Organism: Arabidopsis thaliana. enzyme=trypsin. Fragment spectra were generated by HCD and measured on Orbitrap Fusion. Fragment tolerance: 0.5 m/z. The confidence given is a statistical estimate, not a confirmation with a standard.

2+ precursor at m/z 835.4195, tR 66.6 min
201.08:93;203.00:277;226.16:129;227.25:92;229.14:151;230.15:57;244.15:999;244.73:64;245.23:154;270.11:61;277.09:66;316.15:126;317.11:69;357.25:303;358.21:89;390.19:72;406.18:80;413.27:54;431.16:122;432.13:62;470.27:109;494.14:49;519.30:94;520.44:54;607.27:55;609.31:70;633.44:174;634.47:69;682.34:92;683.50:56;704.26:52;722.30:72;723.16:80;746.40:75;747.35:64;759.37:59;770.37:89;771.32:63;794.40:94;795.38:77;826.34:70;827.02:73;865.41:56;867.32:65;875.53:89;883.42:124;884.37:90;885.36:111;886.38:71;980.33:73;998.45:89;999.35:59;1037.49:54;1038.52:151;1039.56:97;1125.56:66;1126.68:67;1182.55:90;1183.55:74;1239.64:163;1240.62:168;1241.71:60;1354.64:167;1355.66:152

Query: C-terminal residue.
The residue is lysine (K).

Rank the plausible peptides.
SDLDGGSYELYIIPK
Posterior probability: 0.99
Other possibilities: none close

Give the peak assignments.
  203.00 b2
  226.16 y2-H2O
  244.15 y2
  316.15 b3
  357.25 y3
  358.21 y3 iso1
  413.27 b4-H2O
  431.16 b4
  470.27 y4
  633.44 y5
  634.47 y5 iso1
  746.40 y6
  826.34 precursor-H2O 2+
  875.53 y7
  1037.49 b10
  1038.52 y8
  1039.56 y8 iso1
  1125.56 y9
  1182.55 y10 or b11-H2O
  1239.64 y11
  1354.64 y12
  1355.66 y12 iso1

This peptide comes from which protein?
Coatomer subunit alpha-1 (At1g62020, Q94A40), residues 384 to 398; number of other genes with the same peptide: 5.

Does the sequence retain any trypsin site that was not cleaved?
No missed sites.